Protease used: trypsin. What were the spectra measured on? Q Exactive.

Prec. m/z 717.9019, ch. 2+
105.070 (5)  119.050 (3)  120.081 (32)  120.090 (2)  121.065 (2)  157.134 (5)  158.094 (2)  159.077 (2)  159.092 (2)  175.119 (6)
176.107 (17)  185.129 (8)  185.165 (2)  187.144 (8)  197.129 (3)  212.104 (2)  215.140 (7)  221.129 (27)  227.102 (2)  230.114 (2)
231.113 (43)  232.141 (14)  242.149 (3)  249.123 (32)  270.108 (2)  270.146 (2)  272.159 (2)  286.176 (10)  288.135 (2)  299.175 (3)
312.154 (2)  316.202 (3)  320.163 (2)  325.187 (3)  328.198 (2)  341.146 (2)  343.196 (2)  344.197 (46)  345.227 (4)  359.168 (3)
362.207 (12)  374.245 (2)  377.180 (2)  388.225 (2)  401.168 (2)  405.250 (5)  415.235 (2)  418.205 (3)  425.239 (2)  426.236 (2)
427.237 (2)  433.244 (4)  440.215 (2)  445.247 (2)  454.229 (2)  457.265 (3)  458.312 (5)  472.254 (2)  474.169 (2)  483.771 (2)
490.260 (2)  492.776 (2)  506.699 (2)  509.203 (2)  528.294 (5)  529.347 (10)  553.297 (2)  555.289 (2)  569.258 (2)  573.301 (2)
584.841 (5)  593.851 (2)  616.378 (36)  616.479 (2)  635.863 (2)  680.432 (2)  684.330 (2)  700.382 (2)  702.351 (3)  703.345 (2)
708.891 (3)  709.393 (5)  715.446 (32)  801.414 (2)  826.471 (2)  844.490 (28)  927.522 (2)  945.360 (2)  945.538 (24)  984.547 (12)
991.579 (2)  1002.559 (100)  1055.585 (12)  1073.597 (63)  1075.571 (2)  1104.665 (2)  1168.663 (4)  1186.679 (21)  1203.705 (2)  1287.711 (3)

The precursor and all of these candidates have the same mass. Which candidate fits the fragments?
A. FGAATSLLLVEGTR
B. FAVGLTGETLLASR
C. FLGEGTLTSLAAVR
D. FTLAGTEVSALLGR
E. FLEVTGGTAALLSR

FTLAGTEVSALLGR, option D.

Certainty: 99%
Peaks accounted for:
1002.559  y10
1073.597  y11
344.197  b3-H2O
231.113  b2-H2O
616.378  y6
715.446  y7
120.081  immonium F
249.123  b2
844.490  y8
221.129  a2
945.538  y9
1186.679  y12
232.141  y2
984.547  y10-H2O
362.207  b3
1055.585  y11-H2O
286.176  int(TLA)
529.347  y5
185.129  int(LA)
187.144  int(TL-CO)
215.140  int(TL)
175.119  y1
157.134  int(LA-CO)
458.312  y4
584.841  y12-H2O^2
528.294  y11-H2O^2
709.393  precursor-NH3^2
405.250  a4
345.227  y3
433.244  b4
1168.663  y12-H2O
242.149  int(LAG)
197.129  int(TL-H2O)
702.351  b7-H2O
708.891  precursor-H2O^2
573.301  b6-H2O
492.776  y10-H2O^2
272.159  int(SAL)
159.077  int(GT)
343.196  int(TLAG)
158.094  y1-NH3
826.471  y8-H2O
328.198  y3-NH3
230.114  int(AGT)
801.414  b8-H2O
490.260  b5
415.235  b4-H2O
472.254  b5-H2O
593.851  y12^2
212.104  int(AGT-H2O)
927.522  y9-H2O